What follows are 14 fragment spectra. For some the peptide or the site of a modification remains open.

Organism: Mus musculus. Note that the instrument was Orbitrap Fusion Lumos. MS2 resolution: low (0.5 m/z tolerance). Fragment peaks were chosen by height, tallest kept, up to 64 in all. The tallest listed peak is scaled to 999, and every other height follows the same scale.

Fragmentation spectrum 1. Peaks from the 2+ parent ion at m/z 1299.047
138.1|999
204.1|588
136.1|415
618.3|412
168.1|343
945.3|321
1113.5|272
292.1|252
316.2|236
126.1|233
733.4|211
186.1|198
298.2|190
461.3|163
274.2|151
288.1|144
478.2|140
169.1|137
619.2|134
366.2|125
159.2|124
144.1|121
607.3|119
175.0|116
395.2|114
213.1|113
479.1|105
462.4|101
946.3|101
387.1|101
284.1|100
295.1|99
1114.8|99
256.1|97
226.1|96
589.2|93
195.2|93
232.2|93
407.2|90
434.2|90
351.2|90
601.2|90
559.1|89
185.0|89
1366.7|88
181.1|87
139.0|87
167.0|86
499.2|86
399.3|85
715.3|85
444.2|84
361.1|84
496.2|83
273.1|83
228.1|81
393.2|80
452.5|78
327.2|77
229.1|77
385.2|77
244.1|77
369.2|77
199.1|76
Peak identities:
y1 +R 175.0
y2 +G 232.2
y3 +E 361.1
y5 +QE 618.3
y6 +D 733.4
y8 +PD 945.3
y10 +PA 1113.5
b2 +EW 316.2
b4 +YQ 607.3
y5-NH3 601.2
y6-H2O 715.3
y13-H3PO4 1366.7
b2-H2O 298.2
b3-H2O 461.3
b4-H2O 589.2
a2 288.1
Y immonium 136.1
W immonium 159.2
y5+i 619.2
y8+i 946.3
Proposed sequence: EWYQSTIPQSPS(+79.97)PAPDDQEEGR
ID confidence: more likely than not
Alternative assignments: EWYQSTIPQS(+79.97)PSPAPDDQEEGR - less likely
The peaks do not settle the modification site.

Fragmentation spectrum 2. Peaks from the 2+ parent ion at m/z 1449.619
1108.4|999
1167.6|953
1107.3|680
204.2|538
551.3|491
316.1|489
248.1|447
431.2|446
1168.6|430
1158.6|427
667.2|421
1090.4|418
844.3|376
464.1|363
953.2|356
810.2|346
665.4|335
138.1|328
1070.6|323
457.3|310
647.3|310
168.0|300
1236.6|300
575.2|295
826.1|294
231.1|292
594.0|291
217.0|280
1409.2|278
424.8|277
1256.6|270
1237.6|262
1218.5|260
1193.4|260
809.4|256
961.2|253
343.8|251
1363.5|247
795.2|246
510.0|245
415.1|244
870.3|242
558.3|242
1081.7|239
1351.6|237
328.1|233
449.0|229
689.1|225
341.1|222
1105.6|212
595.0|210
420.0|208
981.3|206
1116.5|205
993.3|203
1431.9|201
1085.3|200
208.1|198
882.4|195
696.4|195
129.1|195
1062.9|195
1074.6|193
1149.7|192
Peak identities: none made
Proposed sequence: unknown

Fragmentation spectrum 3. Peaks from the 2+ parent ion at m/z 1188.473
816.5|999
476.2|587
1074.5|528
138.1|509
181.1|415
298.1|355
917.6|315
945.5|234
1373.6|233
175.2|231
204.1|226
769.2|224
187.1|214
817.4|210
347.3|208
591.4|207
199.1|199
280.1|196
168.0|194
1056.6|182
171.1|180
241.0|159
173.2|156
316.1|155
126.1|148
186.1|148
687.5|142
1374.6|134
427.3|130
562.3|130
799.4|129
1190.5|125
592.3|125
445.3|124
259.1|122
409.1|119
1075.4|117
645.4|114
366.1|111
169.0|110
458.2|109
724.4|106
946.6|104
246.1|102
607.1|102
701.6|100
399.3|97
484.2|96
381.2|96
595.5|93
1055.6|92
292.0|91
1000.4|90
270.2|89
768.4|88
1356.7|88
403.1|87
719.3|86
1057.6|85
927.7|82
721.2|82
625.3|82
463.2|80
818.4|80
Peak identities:
y1 +R 175.2
y2 +A 246.1
y3 +T 347.3
y4 +E 476.2
y5 +D 591.4
y6 +K 719.3
y7 +P 816.5
y8 +E 945.5
y9 +E 1074.5
y10^2 +D 595.5
b2 +EG 187.1
b3 +E 316.1
b4 +E 445.3
y4-H2O 458.2
y7-NH3 799.4
y12-H3PO4 1373.6
y12-H3PO4^2 687.5
y16-H3PO4^2 917.6
b3-H2O 298.1
b4-H2O 427.3
b6-H2O 625.3
b7-H2O 724.4
y7+i 817.4
y8+i 946.6
y9+i 1075.4
y12-H3PO4+i 1374.6
Proposed sequence: EGEEPTVYS(+79.97)DDEEPKDETAR
ID confidence: highly likely
Alternative assignments: EGEEPT(+79.97)VYSDDEEPKDETAR - less likely
The peaks do not settle the modification site.
Formula: C94H143N24O46P; Explained intensity: 52%

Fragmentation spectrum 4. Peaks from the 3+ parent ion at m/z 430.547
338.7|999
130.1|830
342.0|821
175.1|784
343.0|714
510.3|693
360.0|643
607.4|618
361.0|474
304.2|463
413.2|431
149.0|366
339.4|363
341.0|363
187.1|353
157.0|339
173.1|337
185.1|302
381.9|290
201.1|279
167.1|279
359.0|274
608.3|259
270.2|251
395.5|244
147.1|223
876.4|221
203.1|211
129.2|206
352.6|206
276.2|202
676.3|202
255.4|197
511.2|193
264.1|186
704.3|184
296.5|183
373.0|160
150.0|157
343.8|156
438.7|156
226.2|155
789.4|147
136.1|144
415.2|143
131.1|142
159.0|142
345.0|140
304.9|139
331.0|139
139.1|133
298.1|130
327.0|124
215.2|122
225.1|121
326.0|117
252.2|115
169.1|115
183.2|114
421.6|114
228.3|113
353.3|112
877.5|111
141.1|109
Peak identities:
y1 +R 175.1
y2 +T 276.2
y3 +H 413.2
y4 +P 510.3
y5 +P 607.4
y5^2 304.2
b2 +TT 203.1
y1-H2O 157.0
y6-H3PO4 676.3
y6-H3PO4^2 338.7
y7-H3PO4 789.4
b2-H2O 185.1
b3-H2O 298.1
b7-H3PO4^2 or b6^2 342.0
y4+i 511.2
y5+i 608.3
Proposed sequence: TTLSLS(+79.97)PPHTR
ID confidence: highly likely
Alternative assignments: TTLS(+79.97)LSPPHTR - less likely
The peaks do not settle the modification site.
Formula: C52H89N16O20P; Explained intensity: 38%

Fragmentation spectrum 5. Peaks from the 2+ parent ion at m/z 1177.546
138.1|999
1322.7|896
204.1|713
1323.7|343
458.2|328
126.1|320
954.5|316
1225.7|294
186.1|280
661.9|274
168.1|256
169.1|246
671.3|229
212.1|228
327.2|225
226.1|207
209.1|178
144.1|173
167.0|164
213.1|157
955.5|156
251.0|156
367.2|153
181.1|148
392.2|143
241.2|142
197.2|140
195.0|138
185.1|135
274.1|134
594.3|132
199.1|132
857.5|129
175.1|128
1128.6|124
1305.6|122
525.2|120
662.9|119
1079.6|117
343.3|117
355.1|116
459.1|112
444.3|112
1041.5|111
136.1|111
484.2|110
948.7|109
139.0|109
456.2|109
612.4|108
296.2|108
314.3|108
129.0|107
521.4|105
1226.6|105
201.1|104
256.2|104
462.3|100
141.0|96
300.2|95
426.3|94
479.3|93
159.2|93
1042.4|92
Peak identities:
y1 +R 175.1
y3 +PW 458.2
y6 +GGV 671.3
y8 +SV 857.5
y9 +P 954.5
y10 +S 1041.5
y12 +PS 1225.7
y13 +P 1322.7
y13^2 661.9
y13-NH3 1305.6
b2-H2O 199.1
b3-H2O 296.2
b4-H2O 367.2
b6-H3PO4 525.2
W immonium 159.2
y3+i 459.1
y9+i 955.5
y10+i 1042.4
y12+i 1226.6
y13+i 1323.7
Proposed sequence: ESPAGT(+79.97)PNPTPPSSPSVGGVPWR
ID confidence: about even
Alternative assignments: ESPAGTPNPT(+79.97)PPSSPSVGGVPWR - about even; ES(+79.97)PAGTPNPTPPSSPSVGGVPWR - less likely
The peaks do not settle the modification site.

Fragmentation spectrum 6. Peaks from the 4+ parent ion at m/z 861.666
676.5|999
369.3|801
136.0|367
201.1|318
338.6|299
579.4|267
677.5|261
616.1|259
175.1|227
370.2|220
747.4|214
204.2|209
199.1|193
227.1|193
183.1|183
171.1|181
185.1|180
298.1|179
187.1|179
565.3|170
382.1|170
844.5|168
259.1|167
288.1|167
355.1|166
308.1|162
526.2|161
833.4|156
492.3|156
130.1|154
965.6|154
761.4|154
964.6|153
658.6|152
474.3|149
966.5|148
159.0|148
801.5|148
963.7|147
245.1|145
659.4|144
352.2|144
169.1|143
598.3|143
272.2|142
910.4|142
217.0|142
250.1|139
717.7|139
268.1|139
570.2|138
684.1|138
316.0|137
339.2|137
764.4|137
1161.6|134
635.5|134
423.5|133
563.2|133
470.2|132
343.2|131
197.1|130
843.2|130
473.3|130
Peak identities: none made
Proposed sequence: no reliable match

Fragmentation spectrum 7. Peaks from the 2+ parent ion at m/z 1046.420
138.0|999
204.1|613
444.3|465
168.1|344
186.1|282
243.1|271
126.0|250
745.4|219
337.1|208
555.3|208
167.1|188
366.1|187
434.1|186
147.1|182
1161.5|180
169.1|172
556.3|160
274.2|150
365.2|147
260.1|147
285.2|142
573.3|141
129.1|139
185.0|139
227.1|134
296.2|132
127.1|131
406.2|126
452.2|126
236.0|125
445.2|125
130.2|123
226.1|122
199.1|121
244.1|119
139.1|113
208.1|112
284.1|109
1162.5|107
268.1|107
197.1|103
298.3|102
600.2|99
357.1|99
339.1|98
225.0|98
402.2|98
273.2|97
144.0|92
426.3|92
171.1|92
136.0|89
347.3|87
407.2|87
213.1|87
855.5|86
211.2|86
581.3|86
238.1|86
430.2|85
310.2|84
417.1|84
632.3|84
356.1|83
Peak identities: none made
Proposed sequence: unassigned

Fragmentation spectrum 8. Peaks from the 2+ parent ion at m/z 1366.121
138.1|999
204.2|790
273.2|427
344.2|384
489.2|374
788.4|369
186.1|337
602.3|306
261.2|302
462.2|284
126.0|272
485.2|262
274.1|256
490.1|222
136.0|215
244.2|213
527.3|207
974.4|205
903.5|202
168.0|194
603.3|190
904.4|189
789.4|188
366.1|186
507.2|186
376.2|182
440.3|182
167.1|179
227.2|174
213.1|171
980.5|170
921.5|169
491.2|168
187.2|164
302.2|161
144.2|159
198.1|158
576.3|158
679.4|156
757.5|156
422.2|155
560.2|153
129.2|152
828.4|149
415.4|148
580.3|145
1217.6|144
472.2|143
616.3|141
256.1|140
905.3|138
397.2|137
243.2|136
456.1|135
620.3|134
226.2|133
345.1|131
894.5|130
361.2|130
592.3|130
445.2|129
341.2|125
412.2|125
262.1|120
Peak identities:
y2 +NK 261.2
y3 +D 376.2
y4 +L 489.2
y5 +I 602.3
y7 +GE 788.4
y8 +D 903.5
y9 +A 974.4
y12 +GSV 1217.6
b3 +TGN 273.2
b4 +A 344.2
b5 +Y 507.2
b6 +L 620.3
y2-H2O 243.2
y2-NH3 244.2
y4-NH3 472.2
b3-NH3 256.1
a6 592.3
b9 or y18-H3PO4^2 921.5
Y immonium 136.0
y7+i 789.4
Proposed sequence: TGNAYLTAELST(+79.97)PDGSVADGEILDNK
ID confidence: more likely than not
Alternative assignments: TGNAYLTAELS(+79.97)TPDGSVADGEILDNK - less likely; TGNAYLTAELSTPDGS(+79.97)VADGEILDNK - less likely
The peaks do not settle the modification site.

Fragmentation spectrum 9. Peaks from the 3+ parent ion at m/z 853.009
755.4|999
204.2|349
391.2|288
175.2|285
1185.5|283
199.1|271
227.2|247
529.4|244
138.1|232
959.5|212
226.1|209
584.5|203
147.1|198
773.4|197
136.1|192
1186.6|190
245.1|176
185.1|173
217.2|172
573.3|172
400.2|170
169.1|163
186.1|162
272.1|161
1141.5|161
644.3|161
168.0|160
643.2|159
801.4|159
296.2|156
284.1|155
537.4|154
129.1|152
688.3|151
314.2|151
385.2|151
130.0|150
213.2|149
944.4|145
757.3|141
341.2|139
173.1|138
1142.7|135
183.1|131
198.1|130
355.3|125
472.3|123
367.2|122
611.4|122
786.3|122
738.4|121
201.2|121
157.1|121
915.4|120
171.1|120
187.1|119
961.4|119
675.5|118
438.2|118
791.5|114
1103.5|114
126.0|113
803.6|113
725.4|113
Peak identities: none made
Proposed sequence: unassigned

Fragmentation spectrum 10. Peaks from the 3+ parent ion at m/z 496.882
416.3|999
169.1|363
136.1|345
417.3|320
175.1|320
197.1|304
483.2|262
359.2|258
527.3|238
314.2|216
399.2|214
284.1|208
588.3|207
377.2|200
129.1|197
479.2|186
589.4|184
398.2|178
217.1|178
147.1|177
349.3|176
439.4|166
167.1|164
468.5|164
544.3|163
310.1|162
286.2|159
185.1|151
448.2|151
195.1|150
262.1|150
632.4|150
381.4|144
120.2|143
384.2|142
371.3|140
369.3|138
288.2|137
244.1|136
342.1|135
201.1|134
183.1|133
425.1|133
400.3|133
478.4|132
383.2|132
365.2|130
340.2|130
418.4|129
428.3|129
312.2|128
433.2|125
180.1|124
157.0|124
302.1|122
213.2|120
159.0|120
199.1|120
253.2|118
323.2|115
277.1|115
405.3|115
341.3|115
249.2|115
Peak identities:
y1 +R 175.1
y3 +PS 359.2
y4 +G 416.3
y5 +Q 544.3
b5-H3PO4 428.3
b3-H2O or y2-H2O 244.1
y2 or b3 262.1
F immonium 120.2
y4+i 417.3
Proposed sequence: GGFS(+79.97)PFGNTQGPSR
ID confidence: highly likely
Formula: C61H90N19O23P; Explained intensity: 23%

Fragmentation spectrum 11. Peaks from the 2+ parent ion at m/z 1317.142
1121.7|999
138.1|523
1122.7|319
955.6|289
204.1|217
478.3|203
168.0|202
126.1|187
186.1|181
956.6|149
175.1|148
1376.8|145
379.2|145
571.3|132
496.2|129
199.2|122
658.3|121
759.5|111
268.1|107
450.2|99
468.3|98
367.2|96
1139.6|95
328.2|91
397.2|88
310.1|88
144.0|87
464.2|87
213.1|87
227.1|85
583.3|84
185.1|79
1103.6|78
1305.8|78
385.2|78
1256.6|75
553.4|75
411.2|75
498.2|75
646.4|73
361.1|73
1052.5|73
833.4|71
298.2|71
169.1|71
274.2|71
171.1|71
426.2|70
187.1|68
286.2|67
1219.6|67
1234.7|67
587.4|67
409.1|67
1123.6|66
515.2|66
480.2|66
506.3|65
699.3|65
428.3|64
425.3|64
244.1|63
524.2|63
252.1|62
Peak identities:
y1 +R 175.1
y5 571.3
y6 +S 658.3
y7 +T 759.5
y9 +PV 955.6
y11 +PS(+79.97) 1219.6
b2 +EP 227.1
b3 +T 328.2
y2-H2O 244.1
y5-H2O 553.4
y11-H3PO4 1121.7
y12-H3PO4 1234.7
y13-H3PO4 1305.8
y14-H3PO4 1376.8
b3-H2O 310.1
b4-H2O 397.2
b5-H2O 496.2
b6-H2O 583.3
a2 199.2
y9+i 956.6
Proposed sequence: EPTSVSDSENIAAIPS(+79.97)PVTSPVLSR
ID confidence: almost certain
Formula: C109H182N29O44P; Explained intensity: 40%

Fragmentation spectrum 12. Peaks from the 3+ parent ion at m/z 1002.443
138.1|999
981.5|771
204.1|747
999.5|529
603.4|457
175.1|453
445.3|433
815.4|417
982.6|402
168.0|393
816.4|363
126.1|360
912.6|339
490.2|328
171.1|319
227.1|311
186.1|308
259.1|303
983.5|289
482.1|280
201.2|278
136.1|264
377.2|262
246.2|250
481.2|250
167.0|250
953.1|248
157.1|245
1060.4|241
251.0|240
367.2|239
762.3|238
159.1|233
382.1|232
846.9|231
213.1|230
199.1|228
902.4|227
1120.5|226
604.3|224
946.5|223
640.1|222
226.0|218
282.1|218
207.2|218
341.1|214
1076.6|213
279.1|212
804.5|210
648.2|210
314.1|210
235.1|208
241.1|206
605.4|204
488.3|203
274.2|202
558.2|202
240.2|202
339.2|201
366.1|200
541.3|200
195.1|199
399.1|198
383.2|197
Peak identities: none made
Proposed sequence: unidentified

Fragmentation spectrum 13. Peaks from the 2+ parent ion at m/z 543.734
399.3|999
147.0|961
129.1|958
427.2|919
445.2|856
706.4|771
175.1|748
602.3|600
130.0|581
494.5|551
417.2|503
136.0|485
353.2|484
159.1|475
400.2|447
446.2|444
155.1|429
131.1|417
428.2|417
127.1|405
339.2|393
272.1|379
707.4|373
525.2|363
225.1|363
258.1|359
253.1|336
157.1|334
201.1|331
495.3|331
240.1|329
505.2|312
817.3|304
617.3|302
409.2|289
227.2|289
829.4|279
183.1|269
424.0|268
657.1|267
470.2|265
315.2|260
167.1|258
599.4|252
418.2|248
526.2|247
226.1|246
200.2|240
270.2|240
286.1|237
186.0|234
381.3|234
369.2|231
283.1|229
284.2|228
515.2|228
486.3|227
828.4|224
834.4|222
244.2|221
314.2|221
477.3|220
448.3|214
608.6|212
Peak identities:
y1 +R 175.1
y3 +LE 417.2
y8^2 515.2
b2 +GP 155.1
b3 +Q 283.1
y1-H2O 157.1
y2-H2O 286.1
y6-H3PO4 706.4
y7-H3PO4 834.4
a2 127.1
y4-H3PO4 or b5-NH3 486.3
prec-H3PO4^2 494.5
Y immonium 136.0
y6-H3PO4+i 707.4
Proposed sequence: GPQYGS(+79.97)LER
ID confidence: almost certain
Formula: C43H68N13O18P; Explained intensity: 23%

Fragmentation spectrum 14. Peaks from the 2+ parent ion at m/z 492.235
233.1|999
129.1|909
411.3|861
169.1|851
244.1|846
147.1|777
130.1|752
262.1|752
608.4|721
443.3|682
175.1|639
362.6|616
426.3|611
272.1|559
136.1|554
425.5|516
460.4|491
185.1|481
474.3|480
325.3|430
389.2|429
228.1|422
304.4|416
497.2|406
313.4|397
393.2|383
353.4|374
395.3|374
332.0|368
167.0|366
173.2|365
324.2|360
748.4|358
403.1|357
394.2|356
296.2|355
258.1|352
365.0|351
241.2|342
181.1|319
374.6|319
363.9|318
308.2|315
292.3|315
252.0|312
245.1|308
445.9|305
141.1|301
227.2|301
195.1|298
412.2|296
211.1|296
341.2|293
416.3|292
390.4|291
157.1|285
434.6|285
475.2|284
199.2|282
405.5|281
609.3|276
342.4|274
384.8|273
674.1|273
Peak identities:
y1 +K 147.1
y2 +P 244.1
b3 +M(+15.99)LQ 389.2
y1-H2O 129.1
y4-H3PO4 426.3
a2 233.1
prec-H3PO4^2 443.3
Proposed sequence: M(+15.99)LQALS(+79.97)PK
ID confidence: about even
Alternative assignments: M(+15.99)LQAIS(+79.97)PK - less likely
Mass alone cannot separate the I and L versions.